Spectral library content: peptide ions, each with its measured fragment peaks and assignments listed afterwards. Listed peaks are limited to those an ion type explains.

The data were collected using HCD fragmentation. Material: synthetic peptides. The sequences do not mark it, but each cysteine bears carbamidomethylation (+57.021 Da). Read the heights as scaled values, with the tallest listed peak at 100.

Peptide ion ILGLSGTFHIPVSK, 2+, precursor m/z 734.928
129.1016  3 y1-H2O
147.1124  5 y1
199.1797  32 a2
216.1334  2 y2-H2O
227.1746  25 b2
234.1441  19 y2
284.1957  34 b3
369.2844  21 a4
371.2272  4 int(LGLS)
397.2801  9 b4
430.2644  100 y4
466.3005  4 b5-H2O
484.3116  4 b5
536.7914  11 y10++
543.3484  10 y5
593.3331  11 y11++
612.8380  8 y12-H2O++
621.8434  81 y12++
669.3807  4 y13-H2O++
678.3850  41 y13++
680.4058  9 y6
725.9221  32 prec-H2O++
827.4718  7 y7
926.5066  22 b9
928.5169  7 y8
985.5435  28 y9
1011.5938  6 a10
1021.5801  3 b10-H2O
1039.5897  66 b10
1054.5643  4 y10-H2O
1072.5751  59 y10
1185.6619  5 y11
1235.7080  13 b12
1242.6793  43 y12
1322.7350  4 b13
Confidence: confident

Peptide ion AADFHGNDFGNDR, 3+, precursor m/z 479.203
110.0710  2 imm H
115.0864  19 a2
120.0805  12 imm F
143.0812  17 b2
175.1185  3 y1
258.1073  2 b3
290.1442  1 y2
304.6418  4 y5++
400.1609  3 int(DFH)
404.1870  5 y3
414.6661  5 b8++
438.6809  2 y8-H2O++
461.2088  48 y4
471.1962  1 int(ADFH)
473.1957  2 prec-H2O+++
473.5271  4 prec-NH3+++
488.2017  2 b9++
507.7064  1 b10-H2O++
516.2167  12 y9++
581.2423  2 b6-H2O
589.7501  14 y10++
608.2757  10 y5
638.2581  5 y11-H2O++
638.7529  13 y11-NH3++
647.2638  100 y11++
673.7770  2 y12-H2O++
674.2706  6 y12-NH3++
682.7821  49 y12++
713.2927  1 b7
723.3028  2 y6
810.3174  1 b8-H2O
811.3023  1 b8-NH3
828.3255  13 b8
894.3665  7 y8
Confidence: confident